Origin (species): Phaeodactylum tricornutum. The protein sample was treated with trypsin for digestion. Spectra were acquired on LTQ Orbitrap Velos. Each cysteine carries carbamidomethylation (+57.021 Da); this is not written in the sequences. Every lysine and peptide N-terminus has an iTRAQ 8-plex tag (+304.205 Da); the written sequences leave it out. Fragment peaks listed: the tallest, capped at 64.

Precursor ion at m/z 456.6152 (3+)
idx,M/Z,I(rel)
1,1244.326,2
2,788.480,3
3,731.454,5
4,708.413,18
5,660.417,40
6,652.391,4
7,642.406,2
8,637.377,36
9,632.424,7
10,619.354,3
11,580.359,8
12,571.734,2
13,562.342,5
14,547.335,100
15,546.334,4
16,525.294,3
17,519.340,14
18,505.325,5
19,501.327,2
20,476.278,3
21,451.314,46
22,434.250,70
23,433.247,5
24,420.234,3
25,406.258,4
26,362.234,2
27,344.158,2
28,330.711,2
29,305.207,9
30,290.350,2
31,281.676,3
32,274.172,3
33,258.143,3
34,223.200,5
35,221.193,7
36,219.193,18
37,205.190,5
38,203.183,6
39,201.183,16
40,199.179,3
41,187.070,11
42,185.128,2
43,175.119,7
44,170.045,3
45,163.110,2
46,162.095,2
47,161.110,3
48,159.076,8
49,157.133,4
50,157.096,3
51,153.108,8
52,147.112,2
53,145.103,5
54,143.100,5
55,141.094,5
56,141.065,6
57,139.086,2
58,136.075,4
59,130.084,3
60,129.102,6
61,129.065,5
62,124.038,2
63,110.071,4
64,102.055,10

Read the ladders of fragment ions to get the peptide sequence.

The neutral mass calculated from the precursor m/z 456.6152 and charge 3+ is 1366.824 Da.

y-ion ladder, read starting at the C-terminus, from H2O plus a proton (19.018):
y1 451.314: +432.296 = K(+304.21)
y2 580.359: +129.045 = possibly E
y3 637.377: +57.018 = G
y4 708.413: +71.036 = A
MH+ exceeds the last y ion by 659.42, corresponding to a gap of unknown composition

b series, N-terminal end first, starting from the mass of a proton (1.007):
b1 434.250: +433.243 = E with the terminal +304.21
b2 547.335: +113.085 = L/I
b3 660.417: +113.082 = L/I
b4 731.454: +71.037 = A
b5 788.480: +57.026 = G
How far from the last b ion to MH+ minus water? 561.34 = perhaps E + K(+304.21) (order unknown)

From these steps alone: ELLAG<129.045>K. L = Leu or Ile.

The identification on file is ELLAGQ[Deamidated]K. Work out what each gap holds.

129.045 Da is Q[Deamidated], whose residues add up to 129.043.
Its calculated mass is 1366.828 Da, and the precursor gives 1366.824.

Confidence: 0.99
Assignments: 102.06 [immonium E], 129.07 [AG internal], 157.13 [LA-CO internal], 159.08 [GQ[Deamidated]-CO internal], 185.13 [LA internal], 187.07 [GQ[Deamidated] internal], 406.26 [a1], 434.25 [b1], 451.31 [y1], 519.34 [a2], 547.34 [b2], 562.34 [y2-H2O], 580.36 [y2], 632.42 [a3], 637.38 [y3], 642.41 [b3-H2O], 660.42 [b3], 708.41 [y4], 731.45 [b4], 788.48 [b5]